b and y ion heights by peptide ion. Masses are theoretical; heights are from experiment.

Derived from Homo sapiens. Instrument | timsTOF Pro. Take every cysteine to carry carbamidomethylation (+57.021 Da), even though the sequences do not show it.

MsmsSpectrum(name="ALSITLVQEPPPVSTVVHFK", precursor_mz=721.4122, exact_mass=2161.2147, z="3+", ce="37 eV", Mz=[272.1605,294.1812,409.2320,486.2922,555.8190,604.3453,629.3770,698.4447,730.4246,732.8959,817.4567,955.5459,1013.5778,1110.6306,1207.6833,1336.7260], i=[23,47,34,52,100,51,33,19,40,35,11,17,4,11,9,40], ion=["b3","y2","y7(2+)","b5","y10(2+)","y11(2+)","y5","b7","y6","y13(2+)","y7","b9","y9","y10","y11","y12"])

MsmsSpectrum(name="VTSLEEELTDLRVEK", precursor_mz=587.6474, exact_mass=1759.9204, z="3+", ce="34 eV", Mz=[616.3301,644.4090,680.8514,737.3934,759.4359,780.9094,831.4332,860.4836,973.5677,1102.6102,1231.6528], i=[87,80,81,91,58,97,88,100,100,31,55], ion=["y10(2+)","y5","y11(2+)","y12(2+)","y6","y13(2+)","y14(2+)","y7","y8","y9","y10"])

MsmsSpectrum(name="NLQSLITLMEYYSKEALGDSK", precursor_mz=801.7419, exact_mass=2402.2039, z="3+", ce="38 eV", Mz=[234.1448,356.1928,406.1932,424.2296,443.2249,590.3144,630.8090,695.3303,719.3570,760.8505,770.4407,867.9164,924.4584,981.0004,1024.5165,1088.5458,1097.5474,1306.6711,1389.6532], i=[31,43,72,27,7,84,26,100,55,74,7,19,72,77,75,39,14,83,27], ion=["y2","b3","y4","y8(2+)","b4","y6","y11(2+)","y12(2+)","y7","y13(2+)","b7","y15(2+)","y16(2+)","y17(2+)","y18(2+)","y19(2+)","y10","b11","y12"])

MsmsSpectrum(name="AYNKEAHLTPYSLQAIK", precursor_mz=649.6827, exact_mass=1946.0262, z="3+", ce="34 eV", Mz=[235.1077,260.1969,407.6957,459.2926,460.2660,464.2378,477.2456,510.7899,514.7616,563.2880,572.3766,606.2882,659.4086,671.3799,677.3253,735.9012,799.9487,808.9070,814.3842,822.4720,844.4255,856.9702,919.5247,927.4683,1020.5724,1028.5160,1133.6565,1270.7155], i=[32,52,12,32,62,58,38,49,59,46,35,11,32,5,70,51,33,27,14,50,50,41,100,12,30,18,23,29], ion=["b2","y2","b7(2+)","y4","y8(2+)","b8(2+)","b4","y9(2+)","b9(2+)","b10(2+)","y5","b5","y6","y12(2+)","b6","y13(2+)","y14(2+)","b14(2+)","b7","y7","b15(2+)","y15(2+)","y8","b8","y9","b9","y10","y11"])

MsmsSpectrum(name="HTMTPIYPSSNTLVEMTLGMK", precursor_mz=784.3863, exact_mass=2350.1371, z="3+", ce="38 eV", Mz=[236.1047,239.1139,278.1533,335.1747,370.1544,422.7047,471.2020,471.2311,549.3065,561.7985,568.2548,680.3470,681.3389,754.3784,809.3896,836.4060,844.4022,908.4580,941.4550,952.4501,1021.5421,1115.5190,1122.5897,1236.6327,1323.6647,1410.6967,1507.7495], i=[43,46,46,31,39,49,58,12,39,29,16,42,100,5,32,48,69,26,50,37,35,33,31,30,21,32,57], ion=["b4(2+)","b2","y2","y3","b3","b7(2+)","b4","b8(2+)","y5","y10(2+)","b5","y6","b6","y14(2+)","y7","b15(2+)","b7","y8","b8","b17(2+)","y9","b10","y10","y11","y12","y13","y14"])

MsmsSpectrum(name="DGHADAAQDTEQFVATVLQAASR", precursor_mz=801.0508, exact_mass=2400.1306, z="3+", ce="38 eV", Mz=[262.1510,333.1881,381.1517,404.2252,441.1729,491.6967,532.2838,556.2180,567.2158,581.8326,620.2473,638.2529,645.3679,693.7815,743.3157,744.4363,766.3115,778.8342,845.4839,881.3384,916.5211,982.3861,1015.5895,1111.4287,1143.5591,1162.6578,1239.4873,1290.7164,1386.5557], i=[29,4,24,31,35,28,65,20,34,25,63,27,100,35,40,37,38,38,30,17,66,19,53,24,39,24,8,20,27], ion=["y2","y3","b4","y4","b9(2+)","b10(2+)","y5","b11(2+)","b6","y11(2+)","b12(2+)","b7","y6","b13(2+)","b14(2+)","y7","b8","b15(2+)","y8","b9","y9","b10","y10","b11","y22(2+)","y11","b12","y12","b13"])

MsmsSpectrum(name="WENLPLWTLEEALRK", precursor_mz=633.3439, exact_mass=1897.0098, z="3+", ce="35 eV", Mz=[429.7558,430.1721,487.3351,616.3777,678.3877,745.4203,753.3930,858.5043,876.4594,959.5520], i=[73,52,33,63,100,51,31,44,17,25], ion=["y7(2+)","b3","y4","y5","y11(2+)","y6","b6","y7","b14(2+)","y8"])

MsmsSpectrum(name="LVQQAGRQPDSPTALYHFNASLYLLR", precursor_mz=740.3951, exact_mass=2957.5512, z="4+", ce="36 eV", Mz=[341.2183,441.2512,564.3504,698.8723,753.4366,835.5036,889.9830,933.4991,949.5466,1096.6150,1233.6738], i=[40,86,62,84,55,51,54,61,8,100,37], ion=["b3","b8(2+)","y4","y11(2+)","b7","y7","y15(2+)","y16(2+)","y8","y9","y10"])

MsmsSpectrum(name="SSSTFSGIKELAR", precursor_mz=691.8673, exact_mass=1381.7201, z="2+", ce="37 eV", Mz=[488.2827,510.2195,597.2515,616.3777,729.4617,786.4832,873.5153,1020.5837,1208.6633], i=[100,55,98,63,50,36,56,54,94], ion=["y4","b5","b6","y5","y6","y7","y8","y9","y11"])

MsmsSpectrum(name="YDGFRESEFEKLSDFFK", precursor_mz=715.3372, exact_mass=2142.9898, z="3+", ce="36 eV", Mz=[441.2496,442.7475,507.2687,556.2766,639.2885,643.3086,694.8095,751.3515,756.3926,831.4121,852.3810,884.4876,925.9152,933.4570,984.4058,990.9705,1013.5302,1131.4741,1260.5167], i=[33,47,53,38,35,25,100,57,80,28,77,46,42,36,40,71,5,31,30], ion=["y3","y7(2+)","y8(2+)","y4","b5","y5","b11(2+)","b12(2+)","y6","y13(2+)","b14(2+)","y7","b15(2+)","y15(2+)","b8","y16(2+)","y8","b9","b10"])

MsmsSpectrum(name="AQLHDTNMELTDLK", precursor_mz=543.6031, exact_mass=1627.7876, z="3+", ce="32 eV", Mz=[260.1969,375.2238,450.2459,476.2715,565.2729,577.2690,589.3555,666.3206,718.3981,780.3635,849.4387,911.4040,1040.4465,1064.5293], i=[53,19,27,100,30,27,53,20,35,19,53,31,23,16], ion=["y2","y3","b4","y4","b5","b10(2+)","y5","b6","y6","b7","y7","b8","b9","y9"])

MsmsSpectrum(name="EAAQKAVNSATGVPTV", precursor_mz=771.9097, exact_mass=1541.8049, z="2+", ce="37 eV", Mz=[272.1241,316.1867,400.1827,599.3148,698.3832,812.4261,1071.5430,1227.6328], i=[80,100,71,83,65,57,35,38], ion=["b3","y3","b4","b6","b7","b8","b11","b13"])